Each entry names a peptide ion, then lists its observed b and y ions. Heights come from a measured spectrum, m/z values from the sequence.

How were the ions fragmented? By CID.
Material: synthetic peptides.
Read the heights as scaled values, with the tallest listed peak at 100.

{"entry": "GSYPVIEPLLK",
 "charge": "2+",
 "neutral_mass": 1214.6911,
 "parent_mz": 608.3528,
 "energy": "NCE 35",
 "ions": [[308.12, 3, "b3"], [405.18, 2, "b4"], [454.79, 100, "y8^2+"], [470.33, 8, "y4"], [504.25, 4, "b5"], [536.33, 31, "y9^2+"], [599.38, 26, "y5"], [617.33, 2, "b6"], [712.46, 10, "y6"], [746.37, 4, "b7"], [811.53, 4, "y7"], [908.58, 37, "y8"], [1069.59, 2, "b10"]]}

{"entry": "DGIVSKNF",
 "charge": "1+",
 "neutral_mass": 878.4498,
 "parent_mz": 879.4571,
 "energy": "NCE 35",
 "ions": [[280.13, 3, "y2"], [286.14, 12, "b3"], [385.21, 22, "b4"], [408.22, 16, "y3"], [472.24, 24, "b5"], [495.26, 46, "y4"], [594.32, 24, "y5"], [600.34, 32, "b6"], [707.41, 5, "y6"], [714.38, 97, "b7"], [764.43, 100, "y7"]]}

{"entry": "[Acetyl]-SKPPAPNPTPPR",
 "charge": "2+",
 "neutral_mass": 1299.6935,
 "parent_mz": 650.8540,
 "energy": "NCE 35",
 "ions": [[355.20, 1, "b3"], [369.22, 3, "y3"], [389.71, 2, "y7^2+"], [425.23, 1, "y8^2+"], [473.76, 1, "y9^2+"], [522.29, 100, "y10^2+"], [563.80, 1, "b11^2+"], [567.32, 3, "y5"], [586.33, 6, "y11^2+"], [620.34, 4, "b6"], [778.42, 10, "y7"], [849.46, 2, "y8"], [932.48, 2, "b9"], [946.51, 8, "y9"], [1043.56, 14, "y10"], [1126.59, 2, "b11"]]}

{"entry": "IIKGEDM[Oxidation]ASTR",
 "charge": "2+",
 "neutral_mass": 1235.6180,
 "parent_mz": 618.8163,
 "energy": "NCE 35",
 "ions": [[227.18, 3, "b2"], [276.17, 2, "y2"], [355.27, 2, "b3"], [363.20, 2, "y3"], [412.29, 2, "b4"], [434.24, 1, "y4"], [505.73, 100, "y9^2+"], [541.33, 4, "b5"], [562.27, 14, "y10^2+"], [581.27, 36, "y5"], [656.36, 30, "b6"], [696.30, 6, "y6"], [825.34, 5, "y7"], [882.36, 49, "y8"], [961.47, 2, "b9"], [1010.46, 17, "y9"]]}

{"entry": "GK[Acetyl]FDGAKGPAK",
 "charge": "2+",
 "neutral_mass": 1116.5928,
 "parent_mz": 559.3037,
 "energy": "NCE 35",
 "ions": [[218.15, 1, "y2"], [228.13, 36, "b2"], [315.20, 7, "y3"], [372.22, 32, "y4"], [375.20, 15, "b3"], [445.74, 22, "y9^2+"], [486.25, 2, "b10^2+"], [490.23, 11, "b4"], [500.32, 11, "y5"], [530.79, 12, "y10^2+"], [547.25, 2, "b5"], [571.36, 4, "y6"], [618.29, 12, "b6"], [628.38, 47, "y7"], [743.40, 46, "y8"], [746.38, 5, "b7"], [803.40, 7, "b8"], [890.47, 100, "y9"], [900.46, 2, "b9"], [971.49, 18, "b10"]]}

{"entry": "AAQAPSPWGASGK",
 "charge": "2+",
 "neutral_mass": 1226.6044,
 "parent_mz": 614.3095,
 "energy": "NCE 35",
 "ions": [[271.14, 15, "b3"], [291.17, 4, "y3"], [342.18, 31, "b4"], [419.22, 3, "y5"], [439.23, 1, "b5"], [443.72, 2, "y9^2+"], [526.26, 3, "b6"], [543.27, 20, "y11^2+"], [578.79, 2, "y12^2+"], [605.30, 4, "y6"], [702.36, 7, "y7"], [789.39, 3, "y8"], [809.39, 2, "b8"], [886.44, 100, "y9"], [937.45, 4, "b10"], [957.48, 25, "y10"], [1024.48, 2, "b11"]]}

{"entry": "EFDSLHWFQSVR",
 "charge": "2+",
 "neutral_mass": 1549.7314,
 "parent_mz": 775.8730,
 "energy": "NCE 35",
 "ions": [[274.19, 2, "y2"], [361.22, 9, "y3"], [392.15, 2, "b3"], [479.18, 2, "b4"], [480.25, 26, "y7^2+"], [489.28, 15, "y4"], [536.79, 3, "y8^2+"], [580.30, 29, "y9^2+"], [592.26, 4, "b5"], [636.35, 60, "y5"], [637.82, 9, "y10^2+"], [639.28, 1, "b10^2+"], [711.35, 43, "y11^2+"], [729.32, 29, "b6"], [822.43, 100, "y6"], [915.40, 20, "b7"], [959.48, 88, "y7"], [1062.47, 9, "b8"], [1072.57, 10, "y8"], [1159.60, 6, "y9"], [1190.53, 7, "b9"], [1274.63, 4, "y10"], [1277.56, 2, "b10"], [1376.63, 3, "b11"]]}

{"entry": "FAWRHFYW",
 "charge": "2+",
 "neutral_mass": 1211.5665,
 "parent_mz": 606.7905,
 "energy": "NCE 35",
 "ions": [[205.10, 17, "y1"], [219.11, 3, "b2"], [349.68, 2, "b5^2+"], [368.16, 20, "y2"], [404.70, 3, "y5^2+"], [405.19, 4, "b3"], [423.21, 26, "b6^2+"], [497.74, 14, "y6^2+"], [504.75, 100, "b7^2+"], [515.23, 9, "y3"], [533.26, 12, "y7^2+"], [561.29, 12, "b4"], [652.29, 5, "y4"], [698.35, 15, "b5"], [808.39, 8, "y5"], [845.42, 36, "b6"], [994.47, 8, "y6"], [1008.48, 17, "b7"]]}

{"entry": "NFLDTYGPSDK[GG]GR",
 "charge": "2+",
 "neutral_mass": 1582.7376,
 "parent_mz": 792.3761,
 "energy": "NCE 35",
 "ions": [[262.12, 8, "b2"], [375.20, 17, "b3"], [387.20, 3, "y6^2+"], [415.71, 4, "y7^2+"], [474.28, 21, "y3"], [490.23, 7, "b4"], [547.76, 4, "y9^2+"], [589.31, 7, "y4"], [591.28, 11, "b5"], [605.28, 7, "y10^2+"], [661.82, 27, "y11^2+"], [676.34, 2, "y5"], [705.32, 3, "b12^2+"], [735.35, 39, "y12^2+"], [754.34, 22, "b6"], [773.39, 44, "y6"], [811.36, 7, "b7"], [830.41, 100, "y7"], [993.47, 31, "y8"], [995.45, 1, "b9"], [1094.52, 25, "y9"], [1110.47, 7, "b10"], [1209.55, 29, "y10"], [1322.63, 9, "y11"], [1352.61, 4, "b11"]]}